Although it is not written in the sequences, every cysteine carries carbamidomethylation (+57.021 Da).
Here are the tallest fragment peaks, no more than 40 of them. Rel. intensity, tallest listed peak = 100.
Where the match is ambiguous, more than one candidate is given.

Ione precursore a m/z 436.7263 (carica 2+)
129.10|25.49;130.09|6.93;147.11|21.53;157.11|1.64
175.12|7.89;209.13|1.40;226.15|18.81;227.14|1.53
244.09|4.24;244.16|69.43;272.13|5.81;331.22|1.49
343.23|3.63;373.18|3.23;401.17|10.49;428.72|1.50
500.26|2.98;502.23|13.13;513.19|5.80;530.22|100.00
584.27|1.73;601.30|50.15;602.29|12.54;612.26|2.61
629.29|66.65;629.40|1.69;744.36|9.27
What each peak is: 129.10 -> y1-H2O, 130.09 -> y1-NH3, 147.11 -> y1, 226.15 -> y2-H2O, 227.14 -> y2-NH3, 244.16 -> y2, 272.13 -> b2, 343.23 -> y3, 373.18 -> a3, 401.17 -> b3, 513.19 -> b4-NH3, 530.22 -> b4, 612.26 -> b5-NH3, 629.29 -> b5
Best match: RDEEVPK (very high)
Mods: none | Calculated monoisotopic mass: 871.4399 Da | Precursor error: -2.2 ppm | Intensity explained: 76% | Protein: Titin (Ttn, A0A8I5ZUN3) | Protein positions: 32801-32807 | Order taken from the database: R1-D2

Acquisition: The specimen is from Rattus norvegicus. Protease used: trypsin. The mass spectrometer was Q Exactive.